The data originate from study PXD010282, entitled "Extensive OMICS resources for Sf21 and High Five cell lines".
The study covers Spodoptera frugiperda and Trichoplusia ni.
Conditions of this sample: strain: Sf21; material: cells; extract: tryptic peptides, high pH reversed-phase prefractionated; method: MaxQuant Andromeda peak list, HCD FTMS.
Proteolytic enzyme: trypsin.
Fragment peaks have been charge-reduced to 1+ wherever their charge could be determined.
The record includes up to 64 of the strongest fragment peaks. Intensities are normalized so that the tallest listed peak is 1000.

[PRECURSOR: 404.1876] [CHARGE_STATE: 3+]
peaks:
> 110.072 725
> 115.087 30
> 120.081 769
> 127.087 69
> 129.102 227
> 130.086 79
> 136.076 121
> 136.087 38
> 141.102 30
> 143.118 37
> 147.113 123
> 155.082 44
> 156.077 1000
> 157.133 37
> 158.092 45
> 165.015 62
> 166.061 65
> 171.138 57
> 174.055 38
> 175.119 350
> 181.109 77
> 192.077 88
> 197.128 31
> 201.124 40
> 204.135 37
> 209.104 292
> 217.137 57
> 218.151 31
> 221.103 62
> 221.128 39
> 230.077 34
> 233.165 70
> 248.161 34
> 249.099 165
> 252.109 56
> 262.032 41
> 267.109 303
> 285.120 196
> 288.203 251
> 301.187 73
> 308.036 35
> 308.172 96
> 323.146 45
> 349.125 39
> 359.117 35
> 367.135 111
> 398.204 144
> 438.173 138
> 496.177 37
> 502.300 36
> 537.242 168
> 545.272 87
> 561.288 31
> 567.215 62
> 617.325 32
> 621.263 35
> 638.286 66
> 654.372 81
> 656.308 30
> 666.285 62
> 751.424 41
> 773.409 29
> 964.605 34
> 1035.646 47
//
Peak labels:
m/z 156.077: y1
m/z 285.120: y2
m/z 398.204: y3
m/z 545.272: y4
m/z 308.172: b3
m/z 537.242: b5
m/z 666.285: b6
m/z 267.109: y2-H2O
m/z 656.308: y5-H2O
m/z 143.118: a2
m/z 638.286: a6
m/z 181.109: int. AH-CO
m/z 209.104: int. AH
m/z 230.077: int. ND
m/z 252.109: int. HN
m/z 323.146: int. AHN
m/z 359.117: int. NDE
m/z 367.135: int. HND
m/z 438.173: int. AHND
m/z 496.177: int. HNDE
m/z 110.072: imm(H)
m/z 120.081: imm(F)
Hits:
  VAHNDEFLEH | almost certain, 99%
Calculated mass: 1209.5415 Da; Error: -0.4 ppm; Matched intensity: 61%; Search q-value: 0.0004; Precursor neutral mass: 1209.541 Da